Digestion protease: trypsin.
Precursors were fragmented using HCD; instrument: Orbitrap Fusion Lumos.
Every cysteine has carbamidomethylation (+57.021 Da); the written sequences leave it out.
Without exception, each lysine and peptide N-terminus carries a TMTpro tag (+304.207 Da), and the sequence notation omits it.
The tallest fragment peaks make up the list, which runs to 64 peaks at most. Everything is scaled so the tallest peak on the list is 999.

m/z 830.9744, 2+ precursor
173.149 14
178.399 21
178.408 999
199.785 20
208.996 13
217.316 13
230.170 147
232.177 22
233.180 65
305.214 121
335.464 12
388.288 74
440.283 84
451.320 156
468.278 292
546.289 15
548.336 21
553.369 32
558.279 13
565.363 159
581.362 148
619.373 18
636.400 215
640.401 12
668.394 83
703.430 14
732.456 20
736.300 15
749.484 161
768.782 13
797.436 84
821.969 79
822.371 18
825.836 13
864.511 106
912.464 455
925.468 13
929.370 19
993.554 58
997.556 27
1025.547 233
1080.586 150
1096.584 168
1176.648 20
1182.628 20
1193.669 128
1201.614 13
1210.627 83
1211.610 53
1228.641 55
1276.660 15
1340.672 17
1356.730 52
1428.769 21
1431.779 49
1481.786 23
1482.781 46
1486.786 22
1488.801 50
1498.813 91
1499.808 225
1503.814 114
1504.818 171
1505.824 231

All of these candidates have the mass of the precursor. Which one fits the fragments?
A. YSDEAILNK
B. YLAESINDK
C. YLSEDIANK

Chosen: C (YLSEDIANK). The b and y ions that match come to 6 for A, 6 for B and 16 for C.

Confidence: near certain
What each peak is: 451.320 is y1; 565.363 is y2; 636.400 is y3; 749.484 is y4; 864.511 is y5; 993.554 is y6; 1080.586 is y7; 1193.669 is y8; 468.278 is b1; 581.362 is b2; 668.394 is b3; 797.436 is b4; 912.464 is b5; 1025.547 is b6; 1096.584 is b7; 1210.627 is b8; 548.336 is y2-NH3; 619.373 is y3-NH3; 732.456 is y4-NH3; 1176.648 is y8-NH3; 440.283 is a1; 553.369 is a2; 640.401 is a3; 997.556 is a6; 1182.628 is a8; 821.969 is parent-H2O 2+; 305.214 is whole tag